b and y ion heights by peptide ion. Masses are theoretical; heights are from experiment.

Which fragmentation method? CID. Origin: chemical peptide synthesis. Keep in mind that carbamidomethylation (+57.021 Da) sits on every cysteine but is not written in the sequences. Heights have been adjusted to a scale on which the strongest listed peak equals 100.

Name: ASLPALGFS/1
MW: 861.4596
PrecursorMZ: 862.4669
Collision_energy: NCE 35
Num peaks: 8
369.213 2 b4
423.224 3 y4
440.250 6 b5
553.334 16 b6
591.314 40 y6
610.356 11 b7
757.424 100 b8
791.430 3 y8

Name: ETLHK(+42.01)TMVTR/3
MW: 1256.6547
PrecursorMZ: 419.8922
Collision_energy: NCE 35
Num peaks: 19
175.119 2 y1
188.121 9 y3^2
253.641 18 y4^2
276.167 29 y2
304.165 5 y5^2
326.177 2 b5^2
344.182 3 b3
375.235 100 y3
376.701 17 b6^2
389.218 4 y6^2
442.221 4 b7^2
457.747 10 y7^2
491.755 2 b8^2
506.276 54 y4
514.289 7 y8^2
542.279 3 b9^2
564.813 5 y9^2
607.323 3 y5
651.346 1 b5

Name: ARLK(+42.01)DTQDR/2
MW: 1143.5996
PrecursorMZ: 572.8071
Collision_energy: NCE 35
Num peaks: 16
175.119 11 y1
228.146 3 b2
290.146 1 y2
341.230 2 b3
418.204 2 y3
459.238 3 y7^2
511.335 6 b4
519.252 100 y4
537.289 2 y8^2
626.362 91 b5
634.279 11 y5
727.410 3 b6
804.385 8 y6
855.468 7 b7
917.469 11 y7
970.495 45 b8

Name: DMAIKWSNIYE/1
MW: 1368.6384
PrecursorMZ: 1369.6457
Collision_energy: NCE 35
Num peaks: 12
431.196 6 b4
559.291 4 b5
745.370 44 b6
811.362 8 y6
832.402 19 b7
939.457 47 y7
946.445 18 b8
1052.541 15 y8
1059.529 100 b9
1123.578 12 y9
1222.593 70 b10
1254.619 49 y10

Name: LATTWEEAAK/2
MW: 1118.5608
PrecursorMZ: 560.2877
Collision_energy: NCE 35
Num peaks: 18
185.128 20 b2
218.150 4 y2
286.176 9 b3
289.187 3 y3
387.224 6 b4
418.230 9 y4
468.227 38 y8^2
503.746 2 y9^2
547.272 21 y5
573.303 5 b5
702.346 6 b6
733.352 43 y6
831.388 3 b7
834.399 29 y7
902.425 3 b8
935.447 100 y8
973.463 8 b9
1006.484 6 y9

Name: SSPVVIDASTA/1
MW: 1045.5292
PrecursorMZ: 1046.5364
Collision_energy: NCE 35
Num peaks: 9
470.261 5 b5
577.283 18 y6
583.345 44 b6
676.351 7 y7
698.372 25 b7
769.409 100 b8
856.441 89 b9
872.472 47 y9
957.489 78 b10

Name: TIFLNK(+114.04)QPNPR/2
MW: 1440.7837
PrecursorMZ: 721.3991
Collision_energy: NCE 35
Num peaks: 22
215.139 3 b2
272.172 13 y2
362.207 14 b3
386.215 4 y3
427.236 1 y6^2
475.292 4 b4
483.267 100 y4
484.257 21 y7^2
540.799 13 y8^2
585.817 2 b9^2
589.334 6 b5
611.326 39 y5
614.333 97 y9^2
670.875 2 y10^2
831.472 17 b6
853.464 19 y6
959.531 34 b7
967.507 35 y7
1056.584 2 b8
1080.591 12 y8
1170.627 10 b9
1227.659 10 y9